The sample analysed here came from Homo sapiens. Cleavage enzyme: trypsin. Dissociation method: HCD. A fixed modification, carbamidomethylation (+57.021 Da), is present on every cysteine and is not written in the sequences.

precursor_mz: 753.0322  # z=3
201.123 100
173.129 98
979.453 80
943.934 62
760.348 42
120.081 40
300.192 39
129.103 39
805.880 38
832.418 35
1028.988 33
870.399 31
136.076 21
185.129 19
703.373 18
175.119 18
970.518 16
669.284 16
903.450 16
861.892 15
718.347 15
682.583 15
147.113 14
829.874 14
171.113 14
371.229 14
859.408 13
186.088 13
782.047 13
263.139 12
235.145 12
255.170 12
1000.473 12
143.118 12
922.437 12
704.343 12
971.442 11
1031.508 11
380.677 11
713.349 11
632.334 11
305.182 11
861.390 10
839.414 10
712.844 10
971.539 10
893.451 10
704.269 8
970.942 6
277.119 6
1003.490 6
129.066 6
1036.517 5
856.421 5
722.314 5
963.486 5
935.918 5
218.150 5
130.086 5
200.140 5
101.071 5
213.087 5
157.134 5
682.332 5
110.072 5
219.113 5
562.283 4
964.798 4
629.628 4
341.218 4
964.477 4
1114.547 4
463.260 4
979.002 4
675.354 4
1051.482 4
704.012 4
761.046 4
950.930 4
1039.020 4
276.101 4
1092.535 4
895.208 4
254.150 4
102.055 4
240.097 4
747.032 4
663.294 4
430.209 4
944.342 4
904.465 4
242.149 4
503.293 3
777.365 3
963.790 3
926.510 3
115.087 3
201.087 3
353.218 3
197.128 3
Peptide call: SLVAFEGEGQFEKLCQESAK
Match probability: 99%
PTMs: only the fixed ones
Theoretical neutral mass: 2256.0732 Da
Precursor mass error: +0.7 ppm
Matched intensity: 58%
Bond coverage: 14 of 19
Source protein: Histone-lysine N-methyltransferase NSD2 (NSD2, O96028)
Position in protein: 280-299
Species: Homo sapiens
Precursor neutral mass: 2256.075 Da
Residues the ladder does not order: S1-L2, G9-F11, K13-L14, Q16-E17
Annotation: 101.071 [Q immonium], 102.055 [E immonium], 120.081 [F immonium], 129.103 [y1-18], 130.086 [y1-17], 143.118 [VA-28 internal], 147.113 [y1], 171.113 [VA internal], 173.129 [a2], 186.088 [GQ internal], 200.140 [y2-18], 201.123 [b2], 218.150 [y2], 219.113 [AF internal], 277.119 [FE internal], 300.192 [b3], 305.182 [y3], 353.218 [b4-18], 371.229 [b4], 562.283 [y5], 712.844 [y12^2+], 713.349 [y12^2+ iso1], 722.314 [y6], 747.032 [p-18^3+], 777.365 [y13^2+], 805.880 [y14^2+], 861.390 [y15-18^2+], 861.892 [y15-17^2+], 870.399 [y15^2+], 943.934 [y16^2+], 963.486 [y8], 970.942 [y17-17^2+], 971.442 [y17-17^2+ iso1], 979.453 [y17^2+], 1000.473 [b10-18], 1028.988 [y18^2+], 1092.535 [y9]